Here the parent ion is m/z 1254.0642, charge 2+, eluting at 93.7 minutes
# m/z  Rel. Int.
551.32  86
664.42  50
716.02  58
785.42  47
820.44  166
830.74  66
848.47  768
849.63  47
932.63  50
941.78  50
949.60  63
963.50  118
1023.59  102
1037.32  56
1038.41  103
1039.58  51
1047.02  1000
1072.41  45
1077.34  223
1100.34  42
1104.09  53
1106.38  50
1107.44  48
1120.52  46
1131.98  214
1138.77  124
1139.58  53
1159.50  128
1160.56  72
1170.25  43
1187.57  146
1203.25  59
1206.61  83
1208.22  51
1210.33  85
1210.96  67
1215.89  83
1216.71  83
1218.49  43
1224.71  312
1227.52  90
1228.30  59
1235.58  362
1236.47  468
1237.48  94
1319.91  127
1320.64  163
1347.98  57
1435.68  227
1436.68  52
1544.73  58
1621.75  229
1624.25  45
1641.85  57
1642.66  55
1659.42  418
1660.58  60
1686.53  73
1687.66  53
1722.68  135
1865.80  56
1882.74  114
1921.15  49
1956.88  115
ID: EDGLPLC[Carbamidomethyl]TSVDNENDPSLFEQK
P(correct): 99%
Also possible: none
Mass error: -1.2 ppm; Explained intensity: 47%; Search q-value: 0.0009; From protein: Protein transport protein SEC22 (SEC22, P22214); Residues: 10-31; Measured neutral mass: 2506.114 Da; Stretches of unproven order: E1-D2, G3-L4, P5-L6, S9-V10, E13-N14, P16-S17, F19-K22
Peak assignments:
- 551.32: y4
- 664.42: y5
- 848.47: y7
- 963.50: y8
- 1206.61: y10
- 1320.64: y11
- 1435.68: y12
- 1621.75: y14
- 1722.68: y15
- 1882.74: y16
- 1047.02: y18++
- 1131.98: y20++
- 785.42: b7
- 1072.41: b10
- 1187.57: b11
- 1544.73: b14
- 1956.88: b18
- 1865.80: y16-NH3
- 1159.50: a11
- 849.63: y7 13C
- 1436.68: y12 13C

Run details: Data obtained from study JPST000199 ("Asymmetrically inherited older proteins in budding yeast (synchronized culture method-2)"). The sample was sourced from Saccharomyces cerevisiae. Experimental condition: run type: fraction series; material: mother cells; time: one synchronized cell cycle from virgin G1 cells; fraction: 1. Enzyme used for proteolysis: trypsin. The measurements were made on LTQ Orbitrap. Expect fragment mass errors of up to 0.5 m/z.